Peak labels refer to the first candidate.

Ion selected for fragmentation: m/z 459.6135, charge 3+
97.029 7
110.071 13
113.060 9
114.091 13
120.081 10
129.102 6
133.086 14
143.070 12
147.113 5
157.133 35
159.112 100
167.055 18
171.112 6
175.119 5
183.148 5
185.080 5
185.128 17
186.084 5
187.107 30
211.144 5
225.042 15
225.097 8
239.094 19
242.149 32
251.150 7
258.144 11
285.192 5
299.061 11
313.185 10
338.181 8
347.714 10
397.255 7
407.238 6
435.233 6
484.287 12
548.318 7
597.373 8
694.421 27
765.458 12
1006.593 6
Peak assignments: 147.113 [y1 +K] | 397.255 [y3 +HL] | 484.287 [y4 +S] | 597.373 [y5 +L] | 694.421 [y6 +P] | 347.714 [y6 2+] | 765.458 [y7 +A] | 1006.593 [y10 +GAL] | 187.107 [b2 +SV] | 258.144 [b3 +A] | 129.102 [y1-H2O] | 159.112 [a2] | 157.133 [internal AI-CO] | 171.112 [internal VA] | 183.148 [internal PL-CO] | 185.128 [internal AI] | 211.144 [internal PL] | 225.097 [internal SH] | 242.149 [internal AIG] | 251.150 [internal HL] | 313.185 [internal AIGA] | 338.181 [internal LSH] | 435.233 [internal PLSH] | 548.318 [internal PLSHL] | 110.071 [H immonium]
Call: SVAIGALAPLSHLK 99%
Modified residues: none | Elemental formula: C63H109N17O17 | Precursor error: -0.0 ppm | Intensity explained: 72% | Bond coverage: 9 of 13 | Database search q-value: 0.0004 | Measured neutral mass: 1375.819 Da

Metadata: Organism of origin: Mus musculus. Conditions of this sample: extract: DDX6 immunoprecipitation. The protease here was trypsin. MS/MS on Q Exactive HF, fragmentation by HCD.